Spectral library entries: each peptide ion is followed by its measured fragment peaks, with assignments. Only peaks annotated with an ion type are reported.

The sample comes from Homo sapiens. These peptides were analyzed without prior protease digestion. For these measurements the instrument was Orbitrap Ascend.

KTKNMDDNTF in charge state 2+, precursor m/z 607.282
(120.081,470) = immonium F
(166.087,280) = y(1)
(230.149,147) = b(2)
(249.123,141) = y(2)-H2O
(267.135,421) = y(2)
(358.243,64) = b(3)
(472.285,64) = b(4)
(515.732,202) = b(9)-H2O^2
(524.739,110) = b(9)^2
(586.297,71) = b(5)-NH3
(598.275,172) = prec-H2O^2
(718.349,149) = b(6)
(816.365,67) = b(7)-NH3
(833.376,317) = b(7)
(930.397,423) = b(8)-NH3
(947.426,387) = b(8)
(984.412,117) = y(8)
(1031.451,1000) = b(9)-NH3
(1048.461,172) = b(9)
(1085.463,121) = y(9)
Match confidence: secure, 99%

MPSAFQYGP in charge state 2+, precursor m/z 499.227
(116.071,896) = y(1)
(120.081,254) = immonium F
(136.076,594) = immonium Y
(173.092,1000) = y(2)
(238.119,103) = int. PSA-H2O
(256.130,74) = int. PSA
(276.135,75) = int. FQ
(316.133,46) = b(3)
(336.156,83) = y(3)
(369.159,73) = b(4)-H2O
(387.170,113) = b(4)
(403.197,88) = int. PSAF
(439.199,54) = int. FQY
(506.243,79) = a(5)
(516.228,43) = b(5)-H2O
(531.257,188) = int. PSAFQ
(534.239,208) = b(5)
(644.285,46) = b(6)-H2O
(662.297,675) = b(6)
(825.359,68) = b(7)
(882.382,142) = b(8)
Match confidence: secure, 98%

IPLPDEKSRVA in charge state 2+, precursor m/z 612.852
(183.149,98) = a(2)
(211.144,74) = b(2)
(324.228,39) = b(3)
(689.397,53) = y(6)
(804.422,30) = y(7)
(901.475,733) = y(8)
(1014.558,222) = y(9)
(1111.610,363) = y(10)
(1224.695,1000) = prec
Match confidence: secure, 99%

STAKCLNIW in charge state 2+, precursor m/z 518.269
(159.092,342) = immonium W
(161.092,384) = a(2)
(189.087,81) = b(2)
(205.098,776) = y(1)
(318.182,132) = y(2)
(331.144,96) = int. CLN
(444.229,69) = int. CLNI
(491.230,82) = b(5)
(604.312,147) = b(6)
(701.332,183) = b(7)-NH3
(718.356,1000) = b(7)
(803.442,98) = a(8)
(813.429,80) = b(8)-H2O
(814.416,312) = b(8)-NH3
(830.421,79) = y(7)-NH3
(831.440,1000) = b(8)
(847.451,270) = y(7)
Match confidence: secure, 99%